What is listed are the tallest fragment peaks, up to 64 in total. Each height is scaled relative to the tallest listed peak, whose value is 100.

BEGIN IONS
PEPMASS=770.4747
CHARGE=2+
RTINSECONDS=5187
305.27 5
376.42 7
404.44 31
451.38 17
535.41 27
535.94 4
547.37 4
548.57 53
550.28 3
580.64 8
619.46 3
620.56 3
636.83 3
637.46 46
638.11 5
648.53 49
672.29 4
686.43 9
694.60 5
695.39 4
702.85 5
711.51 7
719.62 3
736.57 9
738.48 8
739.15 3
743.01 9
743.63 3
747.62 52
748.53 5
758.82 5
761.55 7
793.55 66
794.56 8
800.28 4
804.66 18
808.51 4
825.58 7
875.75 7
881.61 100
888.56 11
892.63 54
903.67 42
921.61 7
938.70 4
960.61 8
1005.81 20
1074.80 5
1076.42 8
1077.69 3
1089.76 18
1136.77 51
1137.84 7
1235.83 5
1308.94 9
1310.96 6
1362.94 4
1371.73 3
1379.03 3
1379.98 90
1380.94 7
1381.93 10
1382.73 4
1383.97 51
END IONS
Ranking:
#1 [+304.2071]-VMIVGVGEK[+304.2071] [high, 99%]
Theoretical neutral mass: 1538.9351 Da
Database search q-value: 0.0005
Protein: ATP synthase F(1) complex subunit gamma, mitochondrial (Atp5f1c, Q91VR2)
Protein positions: 128-136
Species: Mus musculus
Observed mass: 1538.935 Da
Peptide ends: one end was not made by the enzyme
Peaks accounted for: y5 (793.55), y6 (892.63), b4 (747.62), y8 (1136.77), b3 (648.53), y3 (637.46), b6 (903.67), b1 (404.44), b2 (535.41), y7 (1005.81), b8 (1089.76), b5 (804.66), y1 (451.38), y4 (736.57), y5 isotope (794.56), b7 (960.61), parent-H2O++ (761.55), a1 (376.42), y8 isotope (1137.84), b4 isotope (748.53), y3-H2O (619.46)

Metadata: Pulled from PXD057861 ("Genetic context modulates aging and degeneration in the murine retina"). Source organism: Mus musculus. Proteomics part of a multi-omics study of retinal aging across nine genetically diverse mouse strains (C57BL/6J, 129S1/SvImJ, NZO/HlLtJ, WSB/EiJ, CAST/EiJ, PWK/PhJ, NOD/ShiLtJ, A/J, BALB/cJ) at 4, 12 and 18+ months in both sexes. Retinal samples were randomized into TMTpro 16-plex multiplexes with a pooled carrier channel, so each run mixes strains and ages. The protease here was trypsin. The measurements used Orbitrap Eclipse as the mass spectrometer and CID for fragmentation. Low-resolution MS/MS; allow 0.5 m/z on fragment masses.